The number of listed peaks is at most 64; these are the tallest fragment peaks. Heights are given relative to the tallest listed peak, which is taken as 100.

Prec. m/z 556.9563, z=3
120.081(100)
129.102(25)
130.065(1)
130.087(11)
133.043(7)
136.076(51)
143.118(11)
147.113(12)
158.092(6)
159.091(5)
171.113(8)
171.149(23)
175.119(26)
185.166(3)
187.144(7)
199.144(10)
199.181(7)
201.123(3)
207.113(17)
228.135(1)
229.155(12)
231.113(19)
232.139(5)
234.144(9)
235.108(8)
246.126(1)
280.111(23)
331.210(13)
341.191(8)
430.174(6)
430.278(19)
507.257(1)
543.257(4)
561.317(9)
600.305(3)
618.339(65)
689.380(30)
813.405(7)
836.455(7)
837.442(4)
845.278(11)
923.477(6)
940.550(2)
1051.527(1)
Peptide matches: {"VVFSNAGASFAGMVVGR": "99%"}
Mods: none
Chemical formula: C74H117N21O21S
Calculated monoisotopic mass: 1667.8454 Da
Precursor mass error: +1.0 ppm
Matched intensity: 57%
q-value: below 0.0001
Order not shown by the fragments: F3-A8
Fragment ions: 175.119 y1, 232.139 y2, 331.210 y3, 430.278 y4, 561.317 y5, 618.339 y6, 689.380 y7, 836.455 y8, 923.477 y9, 199.144 b2, 1051.527 b11, 158.092 y1-NH3, 600.305 b6-H2O, 171.149 a2, 207.113 FS-CO internal, 235.108 FS internal, 120.081 Imm-F

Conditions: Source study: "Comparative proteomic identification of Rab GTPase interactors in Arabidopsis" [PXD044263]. Sample organism: Arabidopsis thaliana. Sample conditions: strain: Col-0; material: roots; treatment: naphthyl acetic acid; dose: 5 µM; time: 3 days after treatment (17 days growth); medium: 0.3x Murashige and Skoog, 1% sucrose, liquid; extract: anti-GFP co-immunoprecipitation of crosslinked microsomes. Digestion protease: trypsin. Tandem mass spectra were obtained on Q Exactive.